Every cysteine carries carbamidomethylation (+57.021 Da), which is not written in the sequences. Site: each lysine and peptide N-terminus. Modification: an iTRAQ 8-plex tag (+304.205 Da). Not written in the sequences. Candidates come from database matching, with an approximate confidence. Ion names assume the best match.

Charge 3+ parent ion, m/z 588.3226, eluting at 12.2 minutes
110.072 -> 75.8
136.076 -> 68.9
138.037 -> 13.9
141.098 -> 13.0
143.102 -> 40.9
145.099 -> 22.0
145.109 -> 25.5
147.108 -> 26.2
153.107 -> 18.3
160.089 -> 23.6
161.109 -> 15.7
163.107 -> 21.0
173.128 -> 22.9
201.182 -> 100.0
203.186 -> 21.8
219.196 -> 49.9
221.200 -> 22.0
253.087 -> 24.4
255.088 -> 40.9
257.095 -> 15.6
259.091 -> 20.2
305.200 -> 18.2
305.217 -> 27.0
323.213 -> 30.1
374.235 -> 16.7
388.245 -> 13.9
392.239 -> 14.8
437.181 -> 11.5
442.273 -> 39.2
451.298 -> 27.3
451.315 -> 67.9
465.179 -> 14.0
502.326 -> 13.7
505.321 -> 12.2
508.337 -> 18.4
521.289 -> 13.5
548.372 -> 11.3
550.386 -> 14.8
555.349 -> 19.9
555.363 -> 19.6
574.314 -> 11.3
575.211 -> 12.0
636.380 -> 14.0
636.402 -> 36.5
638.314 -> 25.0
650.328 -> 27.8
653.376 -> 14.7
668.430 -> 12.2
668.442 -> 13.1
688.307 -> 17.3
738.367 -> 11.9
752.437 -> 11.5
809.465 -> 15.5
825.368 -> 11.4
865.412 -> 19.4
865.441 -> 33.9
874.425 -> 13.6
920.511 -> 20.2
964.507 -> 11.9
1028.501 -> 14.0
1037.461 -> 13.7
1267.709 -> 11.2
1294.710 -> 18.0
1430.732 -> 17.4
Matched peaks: 451.315 is y1 | 636.402 is y3 | 638.314 is b3 | 865.441 is b6 | 1028.501 is b7 | 1294.710 is y10-NH3 | 574.314 is b3-CH4SO | 964.507 is b7-CH4SO | 136.076 is immonium Y
Best hit: M[Oxidation]ADVAGYVGQK (high)
Modifications: oxidation on M1
Elemental formula: C63[13C]14H127N19[15N]2O23S
Calculated mass: 1761.9545 Da
Intensity explained: 19%
Bond coverage: 5 of 10
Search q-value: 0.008

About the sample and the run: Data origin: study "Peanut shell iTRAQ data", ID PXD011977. organism=Arachis hypogaea. The sample: run type: fraction series; material: shell; extract: high-pH reversed-phase peptide fraction; itraq channels: mixed treatment conditions. enzyme=trypsin. The mass spectrometer used for acquisition was TripleTOF 5600.